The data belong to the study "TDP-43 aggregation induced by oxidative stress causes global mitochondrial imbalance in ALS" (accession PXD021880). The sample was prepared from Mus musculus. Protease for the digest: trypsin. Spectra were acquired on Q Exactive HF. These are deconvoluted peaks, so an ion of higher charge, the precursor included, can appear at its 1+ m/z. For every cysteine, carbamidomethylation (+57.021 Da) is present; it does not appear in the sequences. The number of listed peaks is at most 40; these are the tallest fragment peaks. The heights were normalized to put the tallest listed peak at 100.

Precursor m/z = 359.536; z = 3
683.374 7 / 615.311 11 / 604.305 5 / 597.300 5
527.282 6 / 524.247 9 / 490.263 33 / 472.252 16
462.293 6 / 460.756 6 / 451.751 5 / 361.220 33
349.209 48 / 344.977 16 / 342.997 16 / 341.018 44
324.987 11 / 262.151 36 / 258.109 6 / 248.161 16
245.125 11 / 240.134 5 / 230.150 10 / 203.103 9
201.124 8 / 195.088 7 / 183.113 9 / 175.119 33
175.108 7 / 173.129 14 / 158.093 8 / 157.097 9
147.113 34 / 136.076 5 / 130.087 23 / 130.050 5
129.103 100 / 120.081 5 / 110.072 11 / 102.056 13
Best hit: GVKENSITTK
Estimated confidence: high, 99%
Monoisotopic mass: 1075.5873 Da; Matched intensity: 50%; Bonds covered: 5 of 9; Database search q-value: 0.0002; Protein match: Pre-mRNA-splicing factor SLU7 (Slu7, Q8BHJ9); Residues: 105-114; Organism: Mus musculus; Order taken from the database: G1-V2, K3-S6
Matched peaks:
m/z 147.113: y1 +K
m/z 248.161: y2 +T
m/z 349.209: y3 +T
m/z 175.108: y3++
m/z 462.293: y4 +I
m/z 460.756: y8++
m/z 157.097: b2 +GV
m/z 615.311: b6
m/z 130.087: y1-NH3
m/z 230.150: y2-H2O
m/z 451.751: y8-H2O++
m/z 597.300: b6-H2O
m/z 129.103: a2
m/z 173.129: int SI-CO
m/z 183.113: int SI-H2O
m/z 201.124: int SI
m/z 203.103: int TT
m/z 102.056: immonium E